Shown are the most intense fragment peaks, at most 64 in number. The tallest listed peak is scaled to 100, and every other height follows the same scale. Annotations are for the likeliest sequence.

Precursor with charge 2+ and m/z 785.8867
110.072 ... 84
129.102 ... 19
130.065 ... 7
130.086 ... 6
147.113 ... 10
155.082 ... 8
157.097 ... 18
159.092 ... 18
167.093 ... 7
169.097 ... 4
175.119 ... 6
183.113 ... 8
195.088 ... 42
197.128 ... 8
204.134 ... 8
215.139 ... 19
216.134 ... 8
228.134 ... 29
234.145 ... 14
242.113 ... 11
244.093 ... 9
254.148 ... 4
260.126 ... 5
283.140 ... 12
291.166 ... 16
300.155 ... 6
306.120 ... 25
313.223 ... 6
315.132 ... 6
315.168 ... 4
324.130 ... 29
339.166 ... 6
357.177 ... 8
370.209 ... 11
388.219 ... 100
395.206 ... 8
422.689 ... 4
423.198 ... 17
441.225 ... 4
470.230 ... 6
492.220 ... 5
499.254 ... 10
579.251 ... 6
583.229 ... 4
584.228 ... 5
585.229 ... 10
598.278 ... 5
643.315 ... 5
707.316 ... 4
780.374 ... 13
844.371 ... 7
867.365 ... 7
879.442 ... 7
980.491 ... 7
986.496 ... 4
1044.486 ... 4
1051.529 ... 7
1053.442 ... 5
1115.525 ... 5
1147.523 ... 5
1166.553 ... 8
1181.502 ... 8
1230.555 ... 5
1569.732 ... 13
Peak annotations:
175.12	y1 +R
579.25	y5
707.32	y6 +Q
844.37	y7 +H
422.69	y7++
1044.49	y9 +TV
1115.53	y10 +A
1230.56	y11 +D
157.10	b2 +VG
228.13	b3 +A
643.32	y6-CH4SO
780.37	y7-CH4SO
879.44	y8-CH4SO
980.49	y9-CH4SO
1051.53	y10-CH4SO
1166.55	y11-CH4SO
129.10	a2
300.16	internal ALD
357.18	internal GALD
110.07	immonium H
First choice: VGALDATVHQEM[+15.9949]AGR
P(correct): 99%
Alternatives: nothing close
Calculated mass: 1569.7569 Da | Error: +1.2 ppm | Explained intensity: 32% | Backbone bonds with an ion: 9 of 14 | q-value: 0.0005

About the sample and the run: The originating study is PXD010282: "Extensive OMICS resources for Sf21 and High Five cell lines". Species listed for the study: Spodoptera frugiperda and Trichoplusia ni. Protease used: trypsin. Peaks come from MaxQuant's processed lists, in which most multiply charged fragments are given as 1+.